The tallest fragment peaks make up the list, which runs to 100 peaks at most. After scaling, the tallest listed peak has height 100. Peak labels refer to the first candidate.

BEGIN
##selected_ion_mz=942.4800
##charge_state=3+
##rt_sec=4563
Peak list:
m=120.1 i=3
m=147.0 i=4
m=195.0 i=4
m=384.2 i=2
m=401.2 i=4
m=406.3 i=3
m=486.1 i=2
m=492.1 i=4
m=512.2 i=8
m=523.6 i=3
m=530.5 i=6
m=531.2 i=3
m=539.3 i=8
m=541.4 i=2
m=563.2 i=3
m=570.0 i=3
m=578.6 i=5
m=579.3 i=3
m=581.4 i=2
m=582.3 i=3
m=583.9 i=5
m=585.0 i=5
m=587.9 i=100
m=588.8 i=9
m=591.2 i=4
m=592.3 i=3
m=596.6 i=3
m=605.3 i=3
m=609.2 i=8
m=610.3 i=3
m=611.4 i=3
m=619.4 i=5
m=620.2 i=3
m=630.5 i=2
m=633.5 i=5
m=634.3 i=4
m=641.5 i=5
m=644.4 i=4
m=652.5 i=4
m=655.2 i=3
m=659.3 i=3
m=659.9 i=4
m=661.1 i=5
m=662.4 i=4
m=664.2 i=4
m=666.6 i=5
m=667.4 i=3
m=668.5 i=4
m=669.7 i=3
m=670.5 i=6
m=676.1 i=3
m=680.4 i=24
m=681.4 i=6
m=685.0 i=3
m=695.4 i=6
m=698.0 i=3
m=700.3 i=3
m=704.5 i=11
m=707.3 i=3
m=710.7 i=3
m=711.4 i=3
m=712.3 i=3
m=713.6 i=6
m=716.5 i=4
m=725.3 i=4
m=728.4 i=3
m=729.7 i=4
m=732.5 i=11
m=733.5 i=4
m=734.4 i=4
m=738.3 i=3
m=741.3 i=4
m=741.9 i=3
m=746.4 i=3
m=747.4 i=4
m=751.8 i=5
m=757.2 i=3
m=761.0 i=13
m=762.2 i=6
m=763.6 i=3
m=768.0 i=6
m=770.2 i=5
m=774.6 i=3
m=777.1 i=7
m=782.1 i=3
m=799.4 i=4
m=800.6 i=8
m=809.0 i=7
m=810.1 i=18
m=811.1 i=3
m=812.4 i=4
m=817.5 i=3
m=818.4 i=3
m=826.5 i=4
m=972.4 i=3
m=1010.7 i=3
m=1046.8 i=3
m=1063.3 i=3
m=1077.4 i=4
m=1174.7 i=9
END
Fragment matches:
- 738.3: y7
- 1174.7: y11
- 587.9: y11²⁺
- 195.0: b2
- 609.2: b6
- 680.4: b7
- 704.5: b15-H2O²⁺
- 761.0: b16-H2O²⁺
- 120.1: imm F
- 610.3: b6 iso1
- 681.4: b7 iso1
Best match: GHVESVAPGTGAQFSLLPPQNATGNFTK (confident, 99%)
Modified residues: none
Elemental formula: C125H193N35O40
Calculated monoisotopic mass: 2824.4144 Da
Mass error: +1.3 ppm
Matched intensity: 33%
Bond coverage: 5 of 27
Precursor neutral mass: 2824.418 Da
Stretches of unproven order: G1-H2, V3-V6, P8-L17, P18-N21, A22-K28

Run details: The study covers Rhizobium sp. Leaf68 and Sphingomonas sp. Leaf257. Digestion of the proteins employed trypsin. These are HCD spectra acquired on Orbitrap Fusion. MS2 resolution: low (0.5 m/z tolerance).